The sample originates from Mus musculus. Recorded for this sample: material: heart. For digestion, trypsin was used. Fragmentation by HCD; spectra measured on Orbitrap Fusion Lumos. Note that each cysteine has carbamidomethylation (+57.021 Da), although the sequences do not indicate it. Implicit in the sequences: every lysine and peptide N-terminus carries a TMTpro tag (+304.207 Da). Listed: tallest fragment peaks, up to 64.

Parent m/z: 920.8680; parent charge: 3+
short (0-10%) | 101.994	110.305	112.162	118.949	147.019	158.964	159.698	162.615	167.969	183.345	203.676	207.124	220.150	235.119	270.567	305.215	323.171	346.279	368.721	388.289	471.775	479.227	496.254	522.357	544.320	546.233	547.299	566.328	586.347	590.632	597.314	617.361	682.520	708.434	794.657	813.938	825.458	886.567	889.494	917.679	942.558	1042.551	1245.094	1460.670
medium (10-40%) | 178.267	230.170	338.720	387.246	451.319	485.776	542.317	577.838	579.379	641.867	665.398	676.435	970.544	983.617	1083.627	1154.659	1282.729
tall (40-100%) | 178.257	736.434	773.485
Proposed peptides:
1. NFVAPHLAQPVGNQPLPPGAK (confidence 98%)
Mass error: +3.2 ppm
Intensity explained: 67%
Bonds covered: 15 of 20
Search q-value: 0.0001
Organism: Mus musculus
Neutral mass: 2759.582 Da
Order not shown by the fragments: N1-F2, P5-H6, P10-N13
Explained peaks: 773.485 (y5), 736.434 (b4), 485.776 (b6^2), 676.435 (y4), 577.838 (b8^2), 641.867 (b9^2), 542.317 (b7^2), 451.319 (y1), 665.398 (b3), 579.379 (y3), 970.544 (b6), 387.246 (y5^2), 983.617 (y7), 1282.729 (b9), 338.720 (y4^2), 1154.659 (b8), 1083.627 (b7), 889.494 (b14^2), 566.328 (b2), 522.357 (y2), 547.299 (internal PHLAQ), 496.254 (internal PVGNQ), 235.119 (internal PH), 825.458 (b13^2), 886.567 (y6), 708.434 (a4), 323.171 (internal PPGA), 305.215 (cleaved tag), 207.124 (internal PH-CO)